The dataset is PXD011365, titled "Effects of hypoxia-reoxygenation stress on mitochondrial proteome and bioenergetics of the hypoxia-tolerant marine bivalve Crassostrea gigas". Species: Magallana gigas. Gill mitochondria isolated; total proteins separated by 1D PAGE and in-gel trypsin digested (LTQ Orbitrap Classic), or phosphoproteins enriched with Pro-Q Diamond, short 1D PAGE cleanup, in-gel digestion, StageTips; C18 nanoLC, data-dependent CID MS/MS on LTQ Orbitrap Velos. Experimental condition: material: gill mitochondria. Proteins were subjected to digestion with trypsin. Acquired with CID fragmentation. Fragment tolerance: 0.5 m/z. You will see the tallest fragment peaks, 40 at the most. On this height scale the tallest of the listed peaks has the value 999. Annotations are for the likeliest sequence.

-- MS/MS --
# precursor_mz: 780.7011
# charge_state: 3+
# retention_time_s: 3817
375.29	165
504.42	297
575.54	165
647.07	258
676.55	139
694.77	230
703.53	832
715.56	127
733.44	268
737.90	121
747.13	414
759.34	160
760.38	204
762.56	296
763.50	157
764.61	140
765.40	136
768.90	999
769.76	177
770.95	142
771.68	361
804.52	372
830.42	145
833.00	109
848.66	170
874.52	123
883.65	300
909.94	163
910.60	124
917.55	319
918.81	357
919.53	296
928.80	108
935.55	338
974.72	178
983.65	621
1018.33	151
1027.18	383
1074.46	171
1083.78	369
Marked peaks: 375.29 y3 +SIR | 504.42 y4 +E | 575.54 y5 +A | 676.55 y6 +T | 733.44 y7 +G | 848.66 y8 +D | 935.55 y9 +S | 647.07 b11²⁺ | 703.53 b12²⁺ +L | 747.13 b13²⁺ +S | 804.52 b14²⁺ +D | 833.00 b15²⁺ +G | 883.65 b16²⁺ +T | 918.81 b17²⁺ +A | 983.65 b18²⁺ +E | 1027.18 b19²⁺ +S | 1083.78 b20²⁺ +I | 715.56 y7-H2O | 830.42 y8-H2O | 917.55 y9-H2O | 737.90 b13-H2O²⁺ | 874.52 b16-H2O²⁺ | 974.72 b18-H2O²⁺
Sequence: DNDGDTLRYELLSDGTAESIR [very high]
Mods: none | Chemical formula: C96H154N28O40 | Mass error: -2.7 ppm | Bonds covered: 10 of 20 | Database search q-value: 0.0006 | Protein match: Protocadherin Fat 4 (CGI_10011029, K1QB61) | Residues: 2933-2953 | Taxon: Magallana gigas